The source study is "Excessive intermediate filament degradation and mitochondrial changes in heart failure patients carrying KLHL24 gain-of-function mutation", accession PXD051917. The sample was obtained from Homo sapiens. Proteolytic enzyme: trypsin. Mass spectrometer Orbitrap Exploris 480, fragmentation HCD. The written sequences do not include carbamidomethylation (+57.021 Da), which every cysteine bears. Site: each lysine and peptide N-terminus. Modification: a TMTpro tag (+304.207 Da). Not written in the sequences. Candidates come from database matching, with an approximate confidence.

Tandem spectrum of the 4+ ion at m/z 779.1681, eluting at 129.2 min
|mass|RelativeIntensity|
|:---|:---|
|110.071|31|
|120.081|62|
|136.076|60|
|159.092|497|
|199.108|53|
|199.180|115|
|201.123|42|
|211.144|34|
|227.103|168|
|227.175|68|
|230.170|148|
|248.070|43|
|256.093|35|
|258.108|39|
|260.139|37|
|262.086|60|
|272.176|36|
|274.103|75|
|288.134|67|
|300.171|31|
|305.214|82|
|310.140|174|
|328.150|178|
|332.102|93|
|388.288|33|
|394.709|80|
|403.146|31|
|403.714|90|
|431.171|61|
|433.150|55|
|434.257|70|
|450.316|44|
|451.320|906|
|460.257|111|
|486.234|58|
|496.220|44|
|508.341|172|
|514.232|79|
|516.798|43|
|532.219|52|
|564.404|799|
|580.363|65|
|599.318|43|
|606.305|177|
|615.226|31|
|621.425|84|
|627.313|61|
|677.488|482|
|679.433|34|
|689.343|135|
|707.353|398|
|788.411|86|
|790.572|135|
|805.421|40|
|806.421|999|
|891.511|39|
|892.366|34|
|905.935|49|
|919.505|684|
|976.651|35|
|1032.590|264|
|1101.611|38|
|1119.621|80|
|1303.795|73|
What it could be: {"EGDTVIISCTCGNVPETWIILK": "99%"}
Molecular formula: C125[13C]14H227N29[15N]4O42S2; Calculated mass: 3112.6434 Da; Error: -0.0 ppm; Bond coverage: 13 of 21; Protein: Vascular cell adhesion protein 1 (VCAM1, P19320); Residues: 615-636; Order taken from the database: G2-D3, C9-V14, P15-T17
Fragment ions:
| m/z | ion |
|---|---|
| 159.092 | imm. W |
| 199.108 | PE-CO internal |
| 199.180 | II-CO internal |
| 201.123 | TV internal |
| 227.103 | PE internal |
| 227.175 | II internal |
| 248.070 | SC internal |
| 256.093 | GDT-H2O internal |
| 260.139 | TW-CO internal |
| 262.086 | CT internal |
| 272.176 | WI-CO internal |
| 274.103 | GDT internal |
| 288.134 | TW internal |
| 300.171 | WI internal |
| 305.214 | tag ion |
| 310.140 | PET-H2O internal |
| 328.150 | PET internal |
| 332.102 | CGN internal |
| 431.171 | CGNV internal |
| 433.150 | TCGN internal |
| 434.257 | b1+ |
| 451.320 | y1+ |
| 514.232 | PETW internal |
| 564.404 | y2+ |
| 606.305 | b3+ |
| 627.313 | PETWI internal |
| 677.488 | y3+ |
| 689.343 | b4-H2O+ |
| 707.353 | b4+ |
| 788.411 | b5-H2O+ |
| 790.572 | y4+ |
| 806.421 | b5+ |
| 891.511 | a6+ |
| 919.505 | b6+ |
| 976.651 | y5+ |
| 1032.590 | b7+ |
| 1101.611 | b8-H2O+ |
| 1119.621 | b8+ |
| 1303.795 | y8+ |